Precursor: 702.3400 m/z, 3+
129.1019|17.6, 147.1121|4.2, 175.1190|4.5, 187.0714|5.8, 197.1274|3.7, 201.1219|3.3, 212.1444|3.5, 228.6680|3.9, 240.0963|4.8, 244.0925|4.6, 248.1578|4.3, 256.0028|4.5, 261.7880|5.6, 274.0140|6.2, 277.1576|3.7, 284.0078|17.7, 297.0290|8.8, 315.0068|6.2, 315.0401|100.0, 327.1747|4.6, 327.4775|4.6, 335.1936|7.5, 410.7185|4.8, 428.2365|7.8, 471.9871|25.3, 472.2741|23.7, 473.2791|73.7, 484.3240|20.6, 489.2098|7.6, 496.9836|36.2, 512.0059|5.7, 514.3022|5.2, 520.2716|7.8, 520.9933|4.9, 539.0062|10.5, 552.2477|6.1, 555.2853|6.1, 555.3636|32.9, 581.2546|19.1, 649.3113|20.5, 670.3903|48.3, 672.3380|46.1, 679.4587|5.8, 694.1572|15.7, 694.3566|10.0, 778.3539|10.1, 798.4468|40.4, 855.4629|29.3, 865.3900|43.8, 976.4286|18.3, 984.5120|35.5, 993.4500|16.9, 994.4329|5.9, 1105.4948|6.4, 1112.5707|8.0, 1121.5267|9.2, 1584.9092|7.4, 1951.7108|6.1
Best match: RITIADQGEQQSEENASTK (confidence 99%)
Mods: none; Elemental formula: C84H141N27O36; Calculated mass: 2104.0033 Da; Error: -2.4 ppm; Matched intensity: 44%; From protein: DNA-directed RNA polymerase II subunit GRINL1A (POLR2M, P0CAP2)
Assigned peaks:
m/z 129.10: y1-H2O
m/z 147.11: y1
m/z 187.07: int(AD)
m/z 244.09: int(DQ)
m/z 248.16: y2
m/z 335.19: y3
m/z 428.24: b8++
m/z 484.32: b4
m/z 520.27: y5
m/z 552.25: y10-H2O++
m/z 555.36: b5
m/z 649.31: y6
m/z 670.39: b6
m/z 778.35: y7
m/z 798.45: b7
m/z 855.46: b8
m/z 865.39: y8
m/z 976.43: y9-NH3
m/z 984.51: b9
m/z 993.45: y9
m/z 1112.57: b10
m/z 1121.53: y10

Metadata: Derived from Homo sapiens. Note that fragmentation was by HCD.